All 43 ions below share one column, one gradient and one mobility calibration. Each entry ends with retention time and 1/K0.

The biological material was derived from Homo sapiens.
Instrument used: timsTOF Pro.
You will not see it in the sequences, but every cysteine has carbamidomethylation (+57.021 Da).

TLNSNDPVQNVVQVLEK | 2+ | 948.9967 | 80.4 min | 1.121
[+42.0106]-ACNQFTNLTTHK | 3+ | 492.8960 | 35.6 min | 0.821
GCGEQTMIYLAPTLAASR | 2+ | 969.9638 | 74.5 min | 1.157
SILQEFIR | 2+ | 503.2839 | 70.1 min | 0.857
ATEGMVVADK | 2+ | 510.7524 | 25.7 min | 0.829
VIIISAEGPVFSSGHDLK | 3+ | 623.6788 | 65.0 min | 0.950
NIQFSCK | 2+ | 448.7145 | 26.5 min | 0.787
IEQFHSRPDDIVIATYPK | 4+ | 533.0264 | 51.5 min | 0.842
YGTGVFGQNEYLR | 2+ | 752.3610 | 55.9 min | 1.032
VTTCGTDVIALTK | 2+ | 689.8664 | 49.3 min | 0.974
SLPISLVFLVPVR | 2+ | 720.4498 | 104.6 min | 1.002
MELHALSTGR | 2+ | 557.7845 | 32.3 min | 0.887
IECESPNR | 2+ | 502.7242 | 14.4 min | 0.811
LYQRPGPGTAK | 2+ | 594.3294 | 17.6 min | 0.922
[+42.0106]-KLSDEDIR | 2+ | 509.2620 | 46.8 min | 0.865
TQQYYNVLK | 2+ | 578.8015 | 40.1 min | 0.915
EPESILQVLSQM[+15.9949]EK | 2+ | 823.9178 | 76.4 min | 1.063
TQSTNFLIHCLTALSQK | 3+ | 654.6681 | 75.2 min | 0.914
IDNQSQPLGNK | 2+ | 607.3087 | 21.7 min | 0.912
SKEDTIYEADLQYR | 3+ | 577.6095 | 44.9 min | 0.850
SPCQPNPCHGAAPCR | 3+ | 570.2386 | 19.8 min | 0.778
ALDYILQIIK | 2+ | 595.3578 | 89.1 min | 0.930
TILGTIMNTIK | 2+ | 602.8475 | 83.8 min | 0.909
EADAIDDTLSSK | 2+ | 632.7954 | 38.3 min | 0.918
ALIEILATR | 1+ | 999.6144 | 65.7 min | 1.329
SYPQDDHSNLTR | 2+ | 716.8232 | 22.3 min | 0.974
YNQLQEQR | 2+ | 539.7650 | 17.9 min | 0.866
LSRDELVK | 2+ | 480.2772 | 22.7 min | 0.861
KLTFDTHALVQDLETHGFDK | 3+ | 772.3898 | 73.0 min | 1.011
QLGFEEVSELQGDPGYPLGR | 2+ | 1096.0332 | 78.8 min | 1.220
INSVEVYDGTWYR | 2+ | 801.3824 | 61.1 min | 1.031
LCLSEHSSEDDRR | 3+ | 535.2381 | 19.7 min | 0.845
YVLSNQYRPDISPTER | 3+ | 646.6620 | 47.5 min | 0.901
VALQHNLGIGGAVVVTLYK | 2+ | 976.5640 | 71.6 min | 1.217
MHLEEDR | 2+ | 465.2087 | 14.5 min | 0.811
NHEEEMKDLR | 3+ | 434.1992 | 17.0 min | 0.790
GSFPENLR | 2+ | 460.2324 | 37.3 min | 0.818
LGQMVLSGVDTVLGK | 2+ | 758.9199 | 76.9 min | 1.045
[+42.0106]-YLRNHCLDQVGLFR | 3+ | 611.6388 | 67.8 min | 0.848
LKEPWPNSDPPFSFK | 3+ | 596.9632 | 66.0 min | 0.774
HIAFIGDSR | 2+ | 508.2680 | 34.0 min | 0.867
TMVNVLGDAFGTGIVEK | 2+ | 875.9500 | 82.8 min | 1.125
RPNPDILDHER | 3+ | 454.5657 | 25.7 min | 0.797